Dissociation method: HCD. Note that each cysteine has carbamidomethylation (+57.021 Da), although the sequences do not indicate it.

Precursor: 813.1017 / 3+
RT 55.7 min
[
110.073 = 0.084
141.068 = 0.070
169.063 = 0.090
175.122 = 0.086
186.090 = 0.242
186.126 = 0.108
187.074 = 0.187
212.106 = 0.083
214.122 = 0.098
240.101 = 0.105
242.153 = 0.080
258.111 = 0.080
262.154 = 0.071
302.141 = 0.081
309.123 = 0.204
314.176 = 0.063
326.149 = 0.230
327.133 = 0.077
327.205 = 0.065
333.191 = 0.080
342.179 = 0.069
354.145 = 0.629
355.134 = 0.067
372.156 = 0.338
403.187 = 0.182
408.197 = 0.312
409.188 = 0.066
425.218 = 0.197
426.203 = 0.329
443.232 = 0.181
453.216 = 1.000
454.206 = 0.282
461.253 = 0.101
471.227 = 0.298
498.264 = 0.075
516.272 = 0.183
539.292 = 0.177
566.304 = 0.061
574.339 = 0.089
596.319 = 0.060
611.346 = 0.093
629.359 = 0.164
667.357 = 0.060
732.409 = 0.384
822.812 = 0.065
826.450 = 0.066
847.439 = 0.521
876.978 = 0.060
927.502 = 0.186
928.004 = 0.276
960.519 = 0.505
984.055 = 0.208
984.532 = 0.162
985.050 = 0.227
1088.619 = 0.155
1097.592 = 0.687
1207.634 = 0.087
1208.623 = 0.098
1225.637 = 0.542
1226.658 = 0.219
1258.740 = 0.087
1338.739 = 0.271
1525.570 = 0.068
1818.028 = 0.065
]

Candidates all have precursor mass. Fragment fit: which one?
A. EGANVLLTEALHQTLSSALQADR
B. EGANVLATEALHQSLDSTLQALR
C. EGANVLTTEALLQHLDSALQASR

C, sequence EGANVLTTEALLQHLDSALQASR. Matched b and y fragment ions: 8 for A, 6 for B and 17 for C.

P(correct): 99%
Fragment ions:
ion	m/z
y1	175.122
y2	262.154
y3	333.191
y4	461.253
y5	574.339
y7	732.409
y8	847.439
y9	960.519
y10	1097.592
y11	1225.637
y12	1338.739
y15++	826.450
y16++	876.978
y17++	927.502
b2	187.074
b3	258.111
b4	372.156
b5	471.227
y11-H2O	1207.634
y11-NH3	1208.623
b2-H2O	169.063
b3-H2O	240.101
b4-H2O	354.145
b5-H2O	453.216
b6-H2O	566.304
b7-H2O	667.357
a5	443.232
internal AN	186.090
internal NV-CO	186.126
internal NV	214.122
internal LQ	242.153
internal TEA	302.141
internal EAL	314.176
internal NVL	327.205
internal GANV	342.179
internal TTEA	403.187
H immonium	110.073
y17++ isotope	928.004